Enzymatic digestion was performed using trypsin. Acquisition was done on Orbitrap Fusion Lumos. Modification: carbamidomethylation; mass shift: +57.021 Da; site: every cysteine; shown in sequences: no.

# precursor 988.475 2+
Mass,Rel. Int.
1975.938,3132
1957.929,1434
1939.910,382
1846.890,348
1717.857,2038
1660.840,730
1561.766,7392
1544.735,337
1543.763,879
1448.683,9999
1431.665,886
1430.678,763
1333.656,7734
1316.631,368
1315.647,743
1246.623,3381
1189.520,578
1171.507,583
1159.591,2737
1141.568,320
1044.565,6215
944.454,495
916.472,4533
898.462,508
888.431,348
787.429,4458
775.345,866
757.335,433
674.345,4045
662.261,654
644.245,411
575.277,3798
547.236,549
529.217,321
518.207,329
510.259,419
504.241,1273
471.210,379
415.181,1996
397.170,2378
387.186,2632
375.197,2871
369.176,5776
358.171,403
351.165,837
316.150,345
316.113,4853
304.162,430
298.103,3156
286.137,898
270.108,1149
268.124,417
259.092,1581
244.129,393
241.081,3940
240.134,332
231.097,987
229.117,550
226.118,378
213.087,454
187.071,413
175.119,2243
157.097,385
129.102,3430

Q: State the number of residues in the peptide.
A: The peptide has 18 residues.

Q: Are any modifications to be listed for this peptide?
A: Negative.

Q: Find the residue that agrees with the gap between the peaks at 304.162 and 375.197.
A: Spacing 71.035 -> alanine (A), residue mass 71.037.

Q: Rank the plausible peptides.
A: EEGVIDSSDKEIVAEAER (99%)

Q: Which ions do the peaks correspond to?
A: 129.102 [int(GV-28)], 157.097 [int(GV)], 175.119 [y1], 187.071 [int(EG)], 229.117 [int(ID)], 231.097 [a2], 241.081 [b2-18], 244.129 [int(DK)], 259.092 [b2], 286.137 [int(EGV)], 298.103 [b3-18], 304.162 [y2], 316.113 [b3], 316.150 [int(IDS)], 358.171 [y3-17], 375.197 [y3], 387.186 [a4], 397.170 [b4-18], 415.181 [b4], 504.241 [y4], 510.259 [b5-18], 575.277 [y5], 674.345 [y6], 787.429 [y7], 898.462 [y8-18], 916.472 [y8], 1044.565 [y9], 1159.591 [y10], 1171.507 [b11-18], 1189.520 [b11], 1246.623 [y11], 1315.647 [y12-18], 1316.631 [y12-17], 1333.656 [y12], 1430.678 [y13-18], 1431.665 [y13-17], 1448.683 [y13], 1543.763 [y14-18], 1544.735 [y14-17], 1561.766 [y14], 1660.840 [y15], 1717.857 [y16], 1846.890 [y17], 1975.938 [p]

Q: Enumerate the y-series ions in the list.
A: y1, y2, y3, y4, y5, y6, y7, y8, y9, y10, y11, y12, y13, y14, y15, y16 and y17.